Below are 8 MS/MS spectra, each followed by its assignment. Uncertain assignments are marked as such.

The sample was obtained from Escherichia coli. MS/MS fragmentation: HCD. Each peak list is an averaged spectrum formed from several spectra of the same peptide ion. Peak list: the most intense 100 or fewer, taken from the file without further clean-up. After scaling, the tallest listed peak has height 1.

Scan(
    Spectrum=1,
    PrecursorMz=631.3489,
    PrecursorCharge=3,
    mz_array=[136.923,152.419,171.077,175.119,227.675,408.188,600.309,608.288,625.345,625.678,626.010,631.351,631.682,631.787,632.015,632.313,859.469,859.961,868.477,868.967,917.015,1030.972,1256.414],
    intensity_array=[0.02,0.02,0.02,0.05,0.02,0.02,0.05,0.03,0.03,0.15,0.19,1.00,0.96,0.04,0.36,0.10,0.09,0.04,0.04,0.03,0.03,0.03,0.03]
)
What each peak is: 175.119: y1, 625.345: b6, 625.678: precursor-NH3+++, 626.010: precursor-NH3+++ iso1, 631.351: precursor+++, 631.682: precursor+++ iso1, 632.015: precursor+++ iso2, 859.469: b16++, 859.961: b16++ iso1, 868.477: y16++, 868.967: y16++ iso1
Candidates, best first:
#1 RPVTGNNRSHALNATKR - 60%
#2 something else - 40%

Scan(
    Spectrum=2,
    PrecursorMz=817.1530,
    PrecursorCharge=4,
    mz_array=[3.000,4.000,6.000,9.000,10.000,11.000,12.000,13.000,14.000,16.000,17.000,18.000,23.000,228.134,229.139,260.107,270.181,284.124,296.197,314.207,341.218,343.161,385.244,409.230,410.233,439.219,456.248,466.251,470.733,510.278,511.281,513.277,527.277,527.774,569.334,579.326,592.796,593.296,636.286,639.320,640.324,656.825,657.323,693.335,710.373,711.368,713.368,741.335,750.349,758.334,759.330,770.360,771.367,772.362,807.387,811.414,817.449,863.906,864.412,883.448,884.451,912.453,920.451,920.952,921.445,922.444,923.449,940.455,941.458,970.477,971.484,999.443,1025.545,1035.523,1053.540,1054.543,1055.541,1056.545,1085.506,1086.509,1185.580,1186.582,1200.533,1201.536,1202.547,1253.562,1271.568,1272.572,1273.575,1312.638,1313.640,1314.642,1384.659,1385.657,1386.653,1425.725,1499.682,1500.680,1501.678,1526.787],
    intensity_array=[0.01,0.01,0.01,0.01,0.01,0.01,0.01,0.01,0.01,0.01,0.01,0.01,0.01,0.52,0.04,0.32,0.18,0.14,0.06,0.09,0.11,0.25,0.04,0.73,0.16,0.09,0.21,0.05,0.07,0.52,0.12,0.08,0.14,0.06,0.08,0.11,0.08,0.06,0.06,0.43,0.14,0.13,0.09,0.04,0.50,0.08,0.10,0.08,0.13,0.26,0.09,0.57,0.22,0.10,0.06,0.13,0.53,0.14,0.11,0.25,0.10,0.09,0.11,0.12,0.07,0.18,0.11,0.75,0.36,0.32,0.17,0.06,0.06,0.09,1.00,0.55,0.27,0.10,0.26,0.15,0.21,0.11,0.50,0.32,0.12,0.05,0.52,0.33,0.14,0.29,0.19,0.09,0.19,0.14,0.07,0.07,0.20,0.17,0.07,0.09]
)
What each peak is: 260.107: int MQ, 296.197: b3-H2O, 314.207: b3, 385.244: b4, 409.230: y3, 410.233: y3 iso1, 470.733: b9++, 510.278: y4, 511.281: y4 iso1, 527.277: b10++, 527.774: b10++ iso1, 579.326: b6, 592.796: b11++, 593.296: b11++ iso1, 636.286: y11++, 639.320: y5, 640.324: y5 iso1, 656.825: b12++, 657.323: b12++ iso1, 710.373: b7, 711.368: b7 iso1, 713.368: b13++, 741.335: y13-H2O++, 750.349: y13++, 770.360: y6, 771.367: y6 iso1, 772.362: y6 iso2, 811.414: b8, 883.448: y7, 884.451: y7 iso1, 912.453: a9, 922.444: b9-H2O, 923.449: b9-H2O iso1, 940.455: b9, 941.458: b9 iso1, 970.477: y8, 971.484: y8 iso1, 1025.545: a10, 1035.523: b10-H2O, 1053.540: b10, 1054.543: b10 iso1, 1055.541: b10 iso2, 1056.545: b10 iso3, 1085.506: y9, 1086.509: y9 iso1, 1200.533: y10, 1201.536: y10 iso1, 1202.547: y10 iso2, 1253.562: y11-H2O, 1271.568: y11, 1272.572: y11 iso1, 1273.575: y11 iso2, 1312.638: b12, 1313.640: b12 iso1, 1314.642: b12 iso2, 1384.659: y12, 1385.657: y12 iso1, 1386.653: y12 iso2, 1425.725: b13, 1499.682: y13, 1500.680: y13 iso1, 1501.678: y13 iso2
Candidates, best first:
#1 SLIAGHMTEIMQLLN[+0.9840]LDLADDSLMETPHR - 99%
Theoretical neutral mass: 3264.5829 Da

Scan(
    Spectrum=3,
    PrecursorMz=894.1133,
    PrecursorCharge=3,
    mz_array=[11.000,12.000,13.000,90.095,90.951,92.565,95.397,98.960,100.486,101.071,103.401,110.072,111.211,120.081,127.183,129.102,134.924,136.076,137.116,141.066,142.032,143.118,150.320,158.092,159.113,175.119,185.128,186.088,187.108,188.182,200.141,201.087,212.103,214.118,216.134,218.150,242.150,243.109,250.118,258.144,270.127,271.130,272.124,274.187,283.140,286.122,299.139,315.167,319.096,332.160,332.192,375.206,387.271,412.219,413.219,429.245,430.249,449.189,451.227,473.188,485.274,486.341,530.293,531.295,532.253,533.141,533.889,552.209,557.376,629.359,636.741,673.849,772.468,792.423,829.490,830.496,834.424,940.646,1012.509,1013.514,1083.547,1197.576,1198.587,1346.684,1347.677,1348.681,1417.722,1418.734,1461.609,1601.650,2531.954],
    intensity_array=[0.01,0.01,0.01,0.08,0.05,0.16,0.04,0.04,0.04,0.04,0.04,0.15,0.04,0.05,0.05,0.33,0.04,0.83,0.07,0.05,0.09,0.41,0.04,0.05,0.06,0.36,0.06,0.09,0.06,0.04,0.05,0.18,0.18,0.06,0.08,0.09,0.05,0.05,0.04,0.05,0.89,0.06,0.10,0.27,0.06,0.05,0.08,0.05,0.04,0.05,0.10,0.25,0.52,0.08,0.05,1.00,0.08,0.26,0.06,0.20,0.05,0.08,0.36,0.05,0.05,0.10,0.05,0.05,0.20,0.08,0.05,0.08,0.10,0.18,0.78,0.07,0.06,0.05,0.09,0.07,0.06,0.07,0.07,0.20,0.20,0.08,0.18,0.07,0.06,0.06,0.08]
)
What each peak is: 101.071: immonium Q, 129.102: y1-H2O, 136.076: immonium Y, 200.141: y2-H2O, 216.134: b2, 218.150: y2, 258.144: int SVA, 283.140: int PNA, 315.167: y3-NH3, 332.192: y3, 412.219: y4-NH3, 413.219: y4-NH3 iso1, 429.245: y4, 430.249: y4 iso1, 530.293: y5, 531.295: y5 iso1, 629.359: y6, 792.423: y7, 1012.509: y9, 1013.514: y9 iso1, 1083.547: y10
Candidates, best first:
#1 SKVKDQNYYSVAVN[+0.9840]AGYYVTPNAK - 55%
#2 SKVKDQN[+0.9840]YYSVAVNAGYYVTPNAK - 30%
Same sequence; the site is what is uncertain.

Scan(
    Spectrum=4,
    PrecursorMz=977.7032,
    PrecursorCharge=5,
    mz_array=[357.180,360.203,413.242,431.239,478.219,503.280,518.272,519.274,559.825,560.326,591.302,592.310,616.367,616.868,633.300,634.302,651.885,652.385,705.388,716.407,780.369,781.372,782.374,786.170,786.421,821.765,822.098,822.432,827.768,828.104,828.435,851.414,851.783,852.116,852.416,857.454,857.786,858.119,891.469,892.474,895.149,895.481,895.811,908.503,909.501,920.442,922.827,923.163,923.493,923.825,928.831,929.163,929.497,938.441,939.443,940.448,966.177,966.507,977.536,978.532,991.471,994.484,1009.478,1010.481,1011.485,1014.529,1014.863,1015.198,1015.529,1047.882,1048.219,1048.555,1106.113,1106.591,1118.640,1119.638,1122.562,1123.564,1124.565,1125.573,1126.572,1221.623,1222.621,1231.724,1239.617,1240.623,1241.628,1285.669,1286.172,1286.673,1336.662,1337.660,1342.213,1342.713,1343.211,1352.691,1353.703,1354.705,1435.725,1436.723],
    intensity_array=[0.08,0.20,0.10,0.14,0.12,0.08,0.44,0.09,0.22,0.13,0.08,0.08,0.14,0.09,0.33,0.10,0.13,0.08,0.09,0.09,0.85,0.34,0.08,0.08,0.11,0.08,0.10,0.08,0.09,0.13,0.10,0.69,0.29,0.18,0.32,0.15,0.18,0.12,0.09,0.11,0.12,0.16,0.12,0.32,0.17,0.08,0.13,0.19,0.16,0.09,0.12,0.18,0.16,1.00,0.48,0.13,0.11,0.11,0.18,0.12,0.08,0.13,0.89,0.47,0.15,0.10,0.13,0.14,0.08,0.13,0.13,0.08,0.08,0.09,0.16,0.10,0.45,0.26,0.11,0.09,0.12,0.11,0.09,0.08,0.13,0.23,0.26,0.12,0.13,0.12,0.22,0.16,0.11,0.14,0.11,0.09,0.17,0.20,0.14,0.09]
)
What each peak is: 357.180: int EQV, 360.203: y3, 431.239: y4, 518.272: y5, 519.274: y5 iso1, 633.300: y6, 634.302: y6 iso1, 780.369: y7, 781.372: y7 iso1, 782.374: y7 iso2, 851.414: y8, 852.416: y8 iso1, 938.441: y9, 939.443: y9 iso1, 940.448: y9 iso2, 991.471: y10-H2O, 1009.478: y10, 1010.481: y10 iso1, 1011.485: y10 iso2, 1122.562: y11, 1123.564: y11 iso1, 1124.565: y11 iso2, 1125.573: y11 iso3, 1221.623: y12, 1222.621: y12 iso1, 1336.662: y13, 1337.660: y13 iso1
Candidates, best first:
#1 RLDAQGRPIPLIAETGGMN[+0.9840]AMIVDSSALTEQVVIDVLASAFDSAGQR - 90%
Theoretical neutral mass: 4883.4797 Da

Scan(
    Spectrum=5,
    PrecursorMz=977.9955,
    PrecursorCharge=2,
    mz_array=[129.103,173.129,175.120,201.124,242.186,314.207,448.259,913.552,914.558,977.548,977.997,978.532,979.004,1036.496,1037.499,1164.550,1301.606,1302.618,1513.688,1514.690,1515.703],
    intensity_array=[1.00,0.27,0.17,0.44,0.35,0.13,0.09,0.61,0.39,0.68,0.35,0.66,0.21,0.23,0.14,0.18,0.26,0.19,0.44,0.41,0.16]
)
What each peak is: 173.129: a2, 175.120: y1, 201.124: b2, 242.186: int LK, 314.207: b3, 977.997: precursor++, 1036.496: y9, 1037.499: y9 iso1, 1164.550: y10, 1301.606: y11, 1302.618: y11 iso1, 1513.688: y13, 1514.690: y13 iso1, 1515.703: y13 iso2
Candidates, best first:
#1 SLLKPDHQGLATEVMC[+57.0215]R - 90%
Theoretical neutral mass: 1953.9765 Da

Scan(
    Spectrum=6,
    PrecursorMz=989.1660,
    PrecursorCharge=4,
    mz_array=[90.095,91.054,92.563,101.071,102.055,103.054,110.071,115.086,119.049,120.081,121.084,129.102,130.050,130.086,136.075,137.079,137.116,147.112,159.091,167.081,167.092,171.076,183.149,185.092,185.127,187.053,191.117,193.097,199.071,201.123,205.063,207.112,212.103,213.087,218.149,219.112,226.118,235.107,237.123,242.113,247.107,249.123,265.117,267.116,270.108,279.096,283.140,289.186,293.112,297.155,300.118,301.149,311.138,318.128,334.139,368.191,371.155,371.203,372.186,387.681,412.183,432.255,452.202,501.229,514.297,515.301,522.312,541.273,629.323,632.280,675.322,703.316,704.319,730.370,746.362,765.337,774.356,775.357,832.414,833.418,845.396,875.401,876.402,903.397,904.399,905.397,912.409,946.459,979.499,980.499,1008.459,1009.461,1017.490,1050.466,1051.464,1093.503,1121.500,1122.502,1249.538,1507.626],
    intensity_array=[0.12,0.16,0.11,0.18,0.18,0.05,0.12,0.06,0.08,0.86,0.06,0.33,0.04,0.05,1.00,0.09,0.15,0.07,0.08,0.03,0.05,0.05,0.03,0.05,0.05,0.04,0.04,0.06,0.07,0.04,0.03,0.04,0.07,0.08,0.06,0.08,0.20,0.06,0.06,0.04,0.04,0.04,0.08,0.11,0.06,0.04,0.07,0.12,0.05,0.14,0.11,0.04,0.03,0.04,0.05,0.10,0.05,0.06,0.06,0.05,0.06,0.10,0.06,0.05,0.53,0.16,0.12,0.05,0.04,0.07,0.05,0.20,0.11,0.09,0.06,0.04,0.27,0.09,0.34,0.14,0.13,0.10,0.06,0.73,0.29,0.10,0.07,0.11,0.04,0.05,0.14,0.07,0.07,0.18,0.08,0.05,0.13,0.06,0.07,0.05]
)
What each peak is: 102.055: immonium E, 120.081: b2-NH3++, 129.102: y1-H2O, 130.086: y1-NH3, 136.075: immonium Y, 137.079: immonium Y iso1, 147.112: y1, 167.081: int PS-H2O, 185.092: int PS, 191.117: int FA-CO, 207.112: int AY-CO, 212.103: int NP, 219.112: int FA, 235.107: int AY, 237.123: int TY-CO, 247.107: int TY-H2O, 265.117: int TY, 283.140: int ANP, 293.112: int YE, 300.118: int TDT-H2O, 318.128: int TDT, 371.203: b3, 387.681: b7++, 412.183: int EANP, 432.255: y3, 452.202: b8++, 632.280: b5, 675.322: a6, 703.316: b6, 704.319: b6 iso1, 746.362: a7, 774.356: b7, 775.357: b7 iso1, 832.414: y7, 833.418: y7 iso1, 875.401: a8, 876.402: a8 iso1, 903.397: b8, 904.399: b8 iso1, 905.397: b8 iso2, 946.459: y8, 1017.490: y9, 1050.466: b9, 1051.464: b9 iso1, 1093.503: a10, 1121.500: b10, 1122.502: b10 iso1, 1249.538: y11, 1507.626: y13
Candidates, best first:
#1 RVDTC[+57.0215]AAEFATDTAYMYSTYEEECEANPSTDREK - 90%
Theoretical neutral mass: 3952.6350 Da

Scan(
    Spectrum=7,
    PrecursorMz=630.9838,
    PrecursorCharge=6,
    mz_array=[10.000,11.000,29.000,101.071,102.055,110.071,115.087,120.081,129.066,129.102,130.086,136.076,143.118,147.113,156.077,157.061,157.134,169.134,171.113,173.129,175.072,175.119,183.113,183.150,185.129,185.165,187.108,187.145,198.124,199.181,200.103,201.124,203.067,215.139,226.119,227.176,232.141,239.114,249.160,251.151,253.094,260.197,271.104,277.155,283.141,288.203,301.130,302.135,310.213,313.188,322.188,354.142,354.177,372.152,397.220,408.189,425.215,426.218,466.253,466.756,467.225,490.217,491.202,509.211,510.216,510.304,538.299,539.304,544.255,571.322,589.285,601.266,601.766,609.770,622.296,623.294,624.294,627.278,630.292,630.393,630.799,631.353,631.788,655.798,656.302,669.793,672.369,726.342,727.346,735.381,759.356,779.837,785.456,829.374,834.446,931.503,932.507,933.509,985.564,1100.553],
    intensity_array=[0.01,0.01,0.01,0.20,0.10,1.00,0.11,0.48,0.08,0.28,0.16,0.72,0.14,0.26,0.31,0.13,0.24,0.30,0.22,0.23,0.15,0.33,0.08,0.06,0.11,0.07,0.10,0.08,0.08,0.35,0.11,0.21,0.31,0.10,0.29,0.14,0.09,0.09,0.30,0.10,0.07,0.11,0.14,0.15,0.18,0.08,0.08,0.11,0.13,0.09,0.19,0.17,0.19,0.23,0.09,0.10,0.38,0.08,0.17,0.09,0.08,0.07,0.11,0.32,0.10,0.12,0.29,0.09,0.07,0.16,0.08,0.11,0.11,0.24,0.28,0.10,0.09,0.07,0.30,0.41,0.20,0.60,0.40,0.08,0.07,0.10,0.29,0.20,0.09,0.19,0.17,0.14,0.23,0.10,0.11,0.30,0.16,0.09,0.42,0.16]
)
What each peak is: 101.071: immonium Q, 102.055: immonium E, 110.071: immonium H, 136.076: immonium Y, 156.077: y1, 175.072: a2, 200.103: int GAA, 203.067: b2, 253.094: y2-H2O, 271.104: y2, 283.141: int PQG, 302.135: b3, 310.213: int PVI, 313.188: int GAAI, 354.142: y3-H2O, 354.177: int PQGA, 372.152: y3, 425.215: int PQGAA, 426.218: int PQGAA iso1, 466.253: y8++, 466.756: y8++ iso1, 467.225: int LHTD, 491.202: y4-H2O, 509.211: y4, 510.216: y4 iso1, 538.299: int PQGAAI, 539.304: int PQGAAI iso1, 622.296: y5, 623.294: y5 iso1, 726.342: b8, 727.346: b8 iso1, 735.381: y6, 834.446: y7, 931.503: y8, 932.507: y8 iso1, 933.509: y8 iso2
Candidates, best first:
#1 SDVPQGAAILGAISGAHHVHQM[+15.9949]AEHYGVPVILHTDH - 90%
Theoretical neutral mass: 3779.8591 Da

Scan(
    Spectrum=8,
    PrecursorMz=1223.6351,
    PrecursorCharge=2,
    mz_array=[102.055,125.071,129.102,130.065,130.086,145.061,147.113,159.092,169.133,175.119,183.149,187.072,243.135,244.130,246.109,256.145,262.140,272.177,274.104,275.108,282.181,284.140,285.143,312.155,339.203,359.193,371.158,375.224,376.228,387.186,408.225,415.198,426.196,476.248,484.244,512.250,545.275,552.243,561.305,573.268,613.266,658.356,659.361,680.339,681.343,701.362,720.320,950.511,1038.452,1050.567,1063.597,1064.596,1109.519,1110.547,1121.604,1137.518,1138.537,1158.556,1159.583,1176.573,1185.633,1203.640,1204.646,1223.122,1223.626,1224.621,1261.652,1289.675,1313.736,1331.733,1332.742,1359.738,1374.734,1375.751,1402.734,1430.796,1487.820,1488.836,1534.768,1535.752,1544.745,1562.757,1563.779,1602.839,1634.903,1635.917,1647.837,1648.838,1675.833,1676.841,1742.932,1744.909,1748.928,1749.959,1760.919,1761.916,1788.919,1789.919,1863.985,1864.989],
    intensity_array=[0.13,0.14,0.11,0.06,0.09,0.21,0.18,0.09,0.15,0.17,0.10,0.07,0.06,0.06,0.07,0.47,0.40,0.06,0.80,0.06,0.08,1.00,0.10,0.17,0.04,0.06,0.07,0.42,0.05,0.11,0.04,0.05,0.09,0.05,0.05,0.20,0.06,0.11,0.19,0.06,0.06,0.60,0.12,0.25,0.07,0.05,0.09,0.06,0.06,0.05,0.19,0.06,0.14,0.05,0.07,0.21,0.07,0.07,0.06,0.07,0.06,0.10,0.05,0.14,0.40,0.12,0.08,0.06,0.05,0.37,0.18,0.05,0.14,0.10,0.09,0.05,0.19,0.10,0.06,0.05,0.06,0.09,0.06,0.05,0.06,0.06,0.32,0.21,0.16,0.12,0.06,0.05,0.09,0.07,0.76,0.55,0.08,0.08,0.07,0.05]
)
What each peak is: 102.055: immonium E, 129.102: y1-H2O, 130.086: y1-NH3, 145.061: b2, 147.113: y1, 159.092: immonium W, 246.109: a3, 274.104: b3, 275.108: b3 iso1, 282.181: int PLA, 312.155: int PVD, 339.203: int PLAG, 359.193: a4, 387.186: b4, 426.196: int PVDN, 484.244: b5, 573.268: int PVDNF, 680.339: y5, 681.343: y5 iso1, 1050.567: y9, 1121.604: y10, 1223.626: precursor++, 1313.736: y12-H2O, 1331.733: y12, 1332.742: y12 iso1, 1430.796: y13, 1487.820: y14, 1488.836: y14 iso1, 1634.903: y15, 1635.917: y15 iso1, 1748.928: y16, 1749.959: y16 iso1, 1863.985: b19, 1864.989: b19 iso1
Candidates, best first:
#1 SGELPVDNFGVPLAGSLIPWIDK, carrying a sodium ion in place of a proton (+21.982 Da) at an undetermined site - 99%